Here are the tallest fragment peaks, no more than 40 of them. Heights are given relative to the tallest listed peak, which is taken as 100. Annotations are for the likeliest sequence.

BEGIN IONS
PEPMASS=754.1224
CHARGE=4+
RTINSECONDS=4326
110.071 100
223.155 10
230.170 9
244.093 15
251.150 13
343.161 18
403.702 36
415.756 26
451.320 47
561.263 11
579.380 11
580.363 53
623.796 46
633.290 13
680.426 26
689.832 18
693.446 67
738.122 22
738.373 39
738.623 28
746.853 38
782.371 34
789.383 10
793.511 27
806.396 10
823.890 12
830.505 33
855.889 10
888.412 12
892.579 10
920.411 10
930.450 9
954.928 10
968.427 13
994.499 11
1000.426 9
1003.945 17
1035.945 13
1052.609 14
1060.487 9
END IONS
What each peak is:
- y1+ +K(+304.21), 451.320
- y2+ +E, 580.363
- y3+ +L, 693.446
- y4+ +H, 830.505
- y4++, 415.756
- b4+, 806.396
- b4++, 403.702
- b6++ +WE, 561.263
- b8++ +SG, 633.290
- b9++ +L, 689.832
- b10++ +N, 746.853
- b11++ +A, 782.371
- b12++ +M(+15.99), 855.889
- b13++ +E, 920.411
- b14++ +C(+57.02), 1000.426
- b15++ +A, 1035.945
- precursor-CH4SO++++, 738.122
- int LH-CO, 223.155
- int LH, 251.150
- immonium H, 110.071
- precursor-CH4SO++++ 13C, 738.373
- precursor-CH4SO++++ 13C2, 738.623
Likeliest peptide: (+304.21)-DRDDWESGLNAM(+15.99)EC(+57.02)ALHLEK(+304.21)
Reliability: confident
Molecular formula: C115[13C]14H203N31[15N]4O43S2; Share of listed intensity explained: 70%; Bond coverage: 14 of 19; Protein's organism: Mus musculus; Precursor neutral mass: 3012.460 Da

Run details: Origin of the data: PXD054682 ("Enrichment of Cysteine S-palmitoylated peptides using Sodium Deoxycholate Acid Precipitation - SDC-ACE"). Species in the dataset: Acyrthosiphon pisum and Mus musculus. Carbonate membrane enrichment, NEM blocking of free cysteines, Lys-C/trypsin digestion, TMTpro labelling, SDC acid precipitation, DTT de-palmitoylation and iodoacetamide alkylation, high-pH RP fractionation into 20 fractions; nanoLC C18, Orbitrap Exploris 480, HCD. Experimental condition: material: tissue membrane protein fraction (pooled TMT mix of six tissues); tmt channels: kidney, heart, brain, liver, brown adipose tissue, white adipose tissue (2 replicates each), tissue mixture; extract: SDC-ACE enriched de-palmitoylated peptides; method: TMTpro labelling, high pH RP fractionation, Orbitrap Exploris 480, HCD; fraction: high pH fraction 04. Enzyme used for proteolysis: trypsin. Which fragmentation method? HCD.